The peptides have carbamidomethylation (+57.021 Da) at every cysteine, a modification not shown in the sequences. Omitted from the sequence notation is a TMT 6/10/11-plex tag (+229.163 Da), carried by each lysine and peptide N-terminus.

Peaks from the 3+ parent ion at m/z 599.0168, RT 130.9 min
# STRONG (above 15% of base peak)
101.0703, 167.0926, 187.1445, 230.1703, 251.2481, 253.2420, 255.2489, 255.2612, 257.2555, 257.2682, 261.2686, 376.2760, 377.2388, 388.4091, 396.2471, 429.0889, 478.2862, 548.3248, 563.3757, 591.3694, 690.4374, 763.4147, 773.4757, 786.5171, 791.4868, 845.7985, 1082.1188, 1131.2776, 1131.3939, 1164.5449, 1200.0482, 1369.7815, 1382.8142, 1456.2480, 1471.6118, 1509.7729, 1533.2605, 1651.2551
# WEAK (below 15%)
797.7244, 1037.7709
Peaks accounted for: y1 +K 376.2760 | y3 +GD 548.3248 | y5 +SQ 763.4147 | b1 +F 377.2388 | b2 +T 478.2862 | b3 +L 591.3694 | b4 +V 690.4374 | b5 +T 791.4868 | b5-H2O 773.4757 | a3 563.3757 | imm. Q 101.0703 | cleaved tag 230.1703
Best match: FTLVTLQSQGDK - 99%
Mods: only the fixed ones
Molecular formula: C75[13C]8H137N17[15N]2O24
Calculated mass: 1794.0293 Da
Intensity explained: 45%
Cleavages seen: 8 of 11
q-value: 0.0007
Neutral mass: 1794.029 Da
Cleavage: one end was not made by the enzyme

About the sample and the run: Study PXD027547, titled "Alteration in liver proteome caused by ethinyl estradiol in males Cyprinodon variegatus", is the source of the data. organism=Cyprinodon variegatus. Sample details: run type: fraction series; material: liver; sex: male; TMT mix: 5 ethinyl estradiol 100 ng/L pools and 5 solvent control (DMSO) pools; time: 7 days exposure. Cleavage enzyme: trypsin. Data were collected on LTQ Orbitrap Elite.